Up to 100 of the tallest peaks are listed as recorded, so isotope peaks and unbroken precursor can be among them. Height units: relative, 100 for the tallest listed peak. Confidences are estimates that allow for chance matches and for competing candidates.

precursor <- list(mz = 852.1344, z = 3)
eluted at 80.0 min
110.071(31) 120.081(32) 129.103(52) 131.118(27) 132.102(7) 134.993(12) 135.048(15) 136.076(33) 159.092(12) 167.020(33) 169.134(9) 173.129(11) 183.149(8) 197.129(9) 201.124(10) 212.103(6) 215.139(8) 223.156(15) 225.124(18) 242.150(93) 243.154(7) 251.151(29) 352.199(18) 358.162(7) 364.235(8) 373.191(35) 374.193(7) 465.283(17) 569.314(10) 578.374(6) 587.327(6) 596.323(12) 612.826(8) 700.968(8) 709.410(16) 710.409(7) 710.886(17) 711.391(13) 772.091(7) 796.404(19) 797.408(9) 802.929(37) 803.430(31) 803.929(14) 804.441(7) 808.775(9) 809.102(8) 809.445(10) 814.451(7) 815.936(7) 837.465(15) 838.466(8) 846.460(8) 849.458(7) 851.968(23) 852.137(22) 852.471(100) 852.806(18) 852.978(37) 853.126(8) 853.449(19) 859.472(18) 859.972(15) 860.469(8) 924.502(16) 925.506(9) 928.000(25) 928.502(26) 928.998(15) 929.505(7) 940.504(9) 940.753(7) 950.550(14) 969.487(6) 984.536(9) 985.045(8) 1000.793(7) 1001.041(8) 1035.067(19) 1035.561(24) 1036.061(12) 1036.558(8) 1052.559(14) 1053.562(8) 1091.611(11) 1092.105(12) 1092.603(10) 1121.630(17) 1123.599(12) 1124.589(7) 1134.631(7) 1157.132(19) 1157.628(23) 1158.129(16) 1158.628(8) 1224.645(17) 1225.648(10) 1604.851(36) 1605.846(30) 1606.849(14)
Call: LQMITIHLPSPVTAQKYRCELL (high, 99%)
Modifications: none
Formula: C115H192N30O31S2
Calculated monoisotopic mass: 2553.3811 Da
Mass error: +0.1 ppm
Share of listed intensity explained: 65%
Bonds covered: 14 of 21
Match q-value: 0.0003
Source protein: Elongation factor 2 (EEF2, P13639)
Protein positions: 351-372
Species: Homo sapiens
Measured neutral mass: 2553.381 Da
Residues the ladder does not order: L1-Q2, P9-S10, P11-V12, Y17-L21
Explained peaks: [(132.102, "y(1)"), (796.404, "y(6)"), (924.502, "y(7)"), (1052.559, "y(8)"), (1123.599, "y(9)"), (1224.645, "y(10)"), (612.826, "y(10) 2+"), (710.886, "y(12) 2+"), (1604.851, "y(14)"), (802.929, "y(14) 2+"), (859.472, "y(15) 2+"), (928.000, "y(16) 2+"), (984.536, "y(17) 2+"), (1035.067, "y(18) 2+"), (1091.611, "y(19) 2+"), (1157.132, "y(20) 2+"), (242.150, "b(2)"), (373.191, "b(3)"), (587.327, "b(5)"), (837.465, "b(7)"), (950.550, "b(8)"), (1134.631, "b(10)"), (225.124, "b(2)-NH3"), (569.314, "b(5)-H2O"), (846.460, "p-NH3 3+"), (852.137, "p 3+"), (169.134, "internal-PV-CO"), (173.129, "internal-VT-CO"), (197.129, "internal-PV"), (201.124, "internal-VT"), (215.139, "internal-IT"), (223.156, "internal-IH-CO"), (251.151, "internal-IH"), (352.199, "internal-TIH"), (364.235, "internal-IHL"), (465.283, "internal-ITIH"), (110.071, "immonium H"), (136.076, "immonium Y"), (243.154, "b(2) isotope"), (374.193, "b(3) isotope"), (711.391, "y(12) 2+ isotope"), (797.408, "y(6) isotope"), (803.430, "y(14) 2+ isotope"), (803.929, "y(14) 2+ 2nd isotope"), (838.466, "b(7) isotope"), (859.972, "y(15) 2+ isotope"), (860.469, "y(15) 2+ 2nd isotope"), (925.506, "y(7) isotope"), (928.502, "y(16) 2+ isotope"), (928.998, "y(16) 2+ 2nd isotope"), (929.505, "y(16) 2+ 3rd isotope"), (985.045, "y(17) 2+ isotope"), (1035.561, "y(18) 2+ isotope"), (1036.061, "y(18) 2+ 2nd isotope"), (1036.558, "y(18) 2+ 3rd isotope"), (1053.562, "y(8) isotope"), (1092.105, "y(19) 2+ isotope"), (1092.603, "y(19) 2+ 2nd isotope"), (1157.628, "y(20) 2+ isotope"), (1158.129, "y(20) 2+ 2nd isotope"), (1158.628, "y(20) 2+ 3rd isotope"), (1225.648, "y(10) isotope"), (1605.846, "y(14) isotope"), (1606.849, "y(14) 2nd isotope")]

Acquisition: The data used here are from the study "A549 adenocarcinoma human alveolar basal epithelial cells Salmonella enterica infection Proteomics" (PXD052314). Species listed for the study: Escherichia coli and Homo sapiens. Sample details: strain: A549; material: cells. Protease digestion: not performed. Data were collected with HCD fragmentation on Orbitrap Exploris 480.